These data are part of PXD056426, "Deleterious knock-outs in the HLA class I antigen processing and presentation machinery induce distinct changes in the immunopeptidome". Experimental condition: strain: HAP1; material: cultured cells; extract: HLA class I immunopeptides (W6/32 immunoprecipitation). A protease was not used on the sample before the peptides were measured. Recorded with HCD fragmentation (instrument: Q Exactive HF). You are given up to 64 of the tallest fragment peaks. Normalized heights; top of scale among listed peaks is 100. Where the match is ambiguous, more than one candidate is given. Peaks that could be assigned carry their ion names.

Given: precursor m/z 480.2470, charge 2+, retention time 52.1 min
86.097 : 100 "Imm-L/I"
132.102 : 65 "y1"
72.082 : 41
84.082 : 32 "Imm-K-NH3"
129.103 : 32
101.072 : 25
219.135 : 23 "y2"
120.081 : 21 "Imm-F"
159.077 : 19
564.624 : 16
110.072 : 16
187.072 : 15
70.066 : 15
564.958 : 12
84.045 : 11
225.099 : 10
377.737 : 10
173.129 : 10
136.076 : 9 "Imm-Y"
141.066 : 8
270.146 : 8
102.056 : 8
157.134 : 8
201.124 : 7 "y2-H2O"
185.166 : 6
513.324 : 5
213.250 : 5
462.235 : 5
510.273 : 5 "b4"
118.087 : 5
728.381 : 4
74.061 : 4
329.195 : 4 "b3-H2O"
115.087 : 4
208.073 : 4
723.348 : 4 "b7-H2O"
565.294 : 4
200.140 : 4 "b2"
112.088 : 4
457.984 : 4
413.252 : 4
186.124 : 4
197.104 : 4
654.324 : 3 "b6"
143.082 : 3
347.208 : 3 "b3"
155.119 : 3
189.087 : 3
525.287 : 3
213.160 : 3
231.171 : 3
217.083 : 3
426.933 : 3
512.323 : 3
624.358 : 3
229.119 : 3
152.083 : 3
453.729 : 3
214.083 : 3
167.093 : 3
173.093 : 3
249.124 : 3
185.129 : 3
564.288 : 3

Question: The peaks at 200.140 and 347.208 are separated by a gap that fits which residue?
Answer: The gap equals 147.068 and corresponds to phenylalanine (F), which has a residue mass of 147.068.

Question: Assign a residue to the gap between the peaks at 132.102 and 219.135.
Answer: The two peaks differ by 87.033; this matches serine (S), residue mass 87.032.

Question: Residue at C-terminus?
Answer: Leucine or isoleucine, symbol L/I.

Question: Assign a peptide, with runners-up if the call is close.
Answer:
#1 KAFYSGSSL, probability 0.99

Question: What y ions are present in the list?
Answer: y1 and y2.

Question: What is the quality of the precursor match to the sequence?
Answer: Error +3.6 ppm vs. calculated m/z 480.2453.